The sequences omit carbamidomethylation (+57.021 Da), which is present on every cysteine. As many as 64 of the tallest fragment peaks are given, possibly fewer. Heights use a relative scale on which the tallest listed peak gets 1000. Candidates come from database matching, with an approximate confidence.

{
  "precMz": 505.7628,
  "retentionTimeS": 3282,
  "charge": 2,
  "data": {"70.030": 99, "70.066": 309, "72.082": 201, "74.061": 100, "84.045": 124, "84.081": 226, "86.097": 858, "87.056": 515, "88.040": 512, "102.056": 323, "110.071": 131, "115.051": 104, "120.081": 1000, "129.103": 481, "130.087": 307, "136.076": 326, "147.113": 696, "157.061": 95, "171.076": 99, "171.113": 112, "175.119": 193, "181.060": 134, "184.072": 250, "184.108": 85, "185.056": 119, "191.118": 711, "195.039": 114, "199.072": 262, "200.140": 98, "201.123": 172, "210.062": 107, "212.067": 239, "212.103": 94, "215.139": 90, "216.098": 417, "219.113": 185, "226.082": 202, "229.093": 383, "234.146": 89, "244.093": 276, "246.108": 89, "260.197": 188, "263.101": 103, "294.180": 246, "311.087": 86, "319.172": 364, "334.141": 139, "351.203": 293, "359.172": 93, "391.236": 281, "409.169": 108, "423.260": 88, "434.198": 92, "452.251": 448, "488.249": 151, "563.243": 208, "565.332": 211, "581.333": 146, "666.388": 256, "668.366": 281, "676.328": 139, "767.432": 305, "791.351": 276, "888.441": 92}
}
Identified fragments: y1 (147.113), y2 (294.180), y3 (351.203), y4 (452.251), y5 (565.332), y6 (666.388), y7 (767.432), b2 (244.093), y1-H2O (129.103), y1-NH3 (130.087), b2-H2O (226.082), a1 (87.056), a2 (216.098), immonium T (74.061), immonium E-H2O (84.045), immonium K-NH3 (84.081), immonium L/I (86.097), immonium E (102.056), immonium F (120.081)
Proposed sequence: NETTLTGFK
Est. probability: 99%
Monoisotopic mass: 1009.5080 Da
Precursor mass error: +3.0 ppm
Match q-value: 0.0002
Taxon: Caenorhabditis elegans
Precursor neutral mass: 1009.511 Da

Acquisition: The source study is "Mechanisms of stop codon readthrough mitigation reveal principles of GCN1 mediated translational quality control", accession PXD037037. The study covers Caenorhabditis elegans and Homo sapiens. The sample was digested using trypsin. Acquisition: HCD on Q Exactive HF.